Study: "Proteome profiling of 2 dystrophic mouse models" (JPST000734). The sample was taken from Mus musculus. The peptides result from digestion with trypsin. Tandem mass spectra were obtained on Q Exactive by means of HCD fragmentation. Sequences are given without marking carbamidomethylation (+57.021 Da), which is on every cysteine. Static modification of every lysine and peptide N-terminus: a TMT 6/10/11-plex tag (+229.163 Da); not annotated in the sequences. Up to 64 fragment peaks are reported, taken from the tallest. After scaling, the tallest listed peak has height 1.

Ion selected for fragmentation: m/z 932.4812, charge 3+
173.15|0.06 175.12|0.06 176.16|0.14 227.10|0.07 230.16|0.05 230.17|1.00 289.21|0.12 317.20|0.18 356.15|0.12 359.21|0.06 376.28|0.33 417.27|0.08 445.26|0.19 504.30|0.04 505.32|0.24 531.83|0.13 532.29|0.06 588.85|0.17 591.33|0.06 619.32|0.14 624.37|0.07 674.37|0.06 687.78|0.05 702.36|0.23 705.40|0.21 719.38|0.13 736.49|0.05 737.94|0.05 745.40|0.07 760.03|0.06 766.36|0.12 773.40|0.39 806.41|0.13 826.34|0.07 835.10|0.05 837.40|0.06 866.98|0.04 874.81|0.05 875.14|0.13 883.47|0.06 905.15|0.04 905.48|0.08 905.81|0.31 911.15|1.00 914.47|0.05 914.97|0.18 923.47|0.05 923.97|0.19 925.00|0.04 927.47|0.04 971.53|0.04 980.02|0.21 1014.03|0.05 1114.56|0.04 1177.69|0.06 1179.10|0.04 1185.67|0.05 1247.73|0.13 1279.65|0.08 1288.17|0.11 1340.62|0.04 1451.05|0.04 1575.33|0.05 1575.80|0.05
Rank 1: SQSSM(+15.99)APEEEQVANKAEEK, 99%
Formula: C108[13C]12H198N27[15N]3O43S | Calculated mass: 2794.4263 Da | Precursor error: -1.6 ppm | Share of listed intensity explained: 64% | Bonds covered: 14 of 18 | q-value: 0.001 | Species: Mus musculus | Measured neutral mass: 2794.422 Da | Order not shown by the fragments: P7-E8, Q11-V12, A16-E17
Ion assignments: 230.17 is cleaved tag | 911.15 is p-CH4SO(3+) | 773.40 is b6-CH4SO | 376.28 is y1 | 505.32 is y2 | 702.36 is b5-CH4SO | 980.02 is y13(2+) | 705.40 is y4 | 445.26 is b2 | 317.20 is b1 | 588.85 is y6(2+) | 619.32 is b4 | 531.83 is y5(2+) | 1247.73 is y7 | 289.21 is a1 | 766.36 is b5 | 356.15 is PEE internal | 417.27 is a2 | 624.37 is y7(2+) | 837.40 is b6 | 591.33 is a4 | 532.29 is b3 | 737.94 is y9(2+) | 504.30 is a3 | 866.98 is y11(2+)